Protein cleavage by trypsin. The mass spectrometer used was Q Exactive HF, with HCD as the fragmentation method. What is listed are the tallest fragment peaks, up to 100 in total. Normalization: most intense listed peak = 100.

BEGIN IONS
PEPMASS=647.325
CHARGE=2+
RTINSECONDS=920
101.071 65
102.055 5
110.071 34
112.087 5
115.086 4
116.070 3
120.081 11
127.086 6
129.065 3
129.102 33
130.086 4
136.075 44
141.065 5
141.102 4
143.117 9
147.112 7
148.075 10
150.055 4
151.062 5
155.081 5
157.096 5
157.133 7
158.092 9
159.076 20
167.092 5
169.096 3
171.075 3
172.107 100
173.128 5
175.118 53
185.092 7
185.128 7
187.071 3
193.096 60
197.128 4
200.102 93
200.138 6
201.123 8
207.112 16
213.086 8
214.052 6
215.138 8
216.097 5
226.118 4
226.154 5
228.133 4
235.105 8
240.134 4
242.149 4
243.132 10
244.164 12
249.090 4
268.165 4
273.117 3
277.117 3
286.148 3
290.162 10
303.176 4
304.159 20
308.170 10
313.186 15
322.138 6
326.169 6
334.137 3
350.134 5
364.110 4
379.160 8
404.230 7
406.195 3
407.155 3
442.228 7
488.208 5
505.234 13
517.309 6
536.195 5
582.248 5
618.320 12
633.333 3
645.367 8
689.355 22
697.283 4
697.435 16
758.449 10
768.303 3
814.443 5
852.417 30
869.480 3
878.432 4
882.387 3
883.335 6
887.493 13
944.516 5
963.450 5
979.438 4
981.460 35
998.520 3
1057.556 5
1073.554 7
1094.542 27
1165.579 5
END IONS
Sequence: [Carbamidomethyl]-AAIEYAITNDR (confidence 0.85)
Modifications: carbamidomethylation on the N-terminus; Formula: C55H88N16O20; Share of listed intensity explained: 54%; Measured neutral mass: 1292.635 Da; Stretches of unproven order: T8-D10
Fragment assignments:
101.071,a1
102.055,E immonium
112.087,R-NH3 immonium
129.065,b1
136.075,Y immonium
157.133,internal-AI-CO
158.092,y1-NH3
172.107,a2
175.118,y1
185.128,internal-AI
197.128,internal-IT-H2O
200.102,b2
207.112,internal-YA-CO
215.138,internal-IT
216.097,internal-TN
235.105,internal-YA
243.132,internal-IE
273.117,y2-NH3
313.186,b3
406.195,internal-IEY
442.228,b4
488.208,y4-NH3
505.234,y4
618.320,y5
689.355,y6
852.417,y7
963.450,y8-H2O
981.460,y8
1094.542,y9
1165.579,y10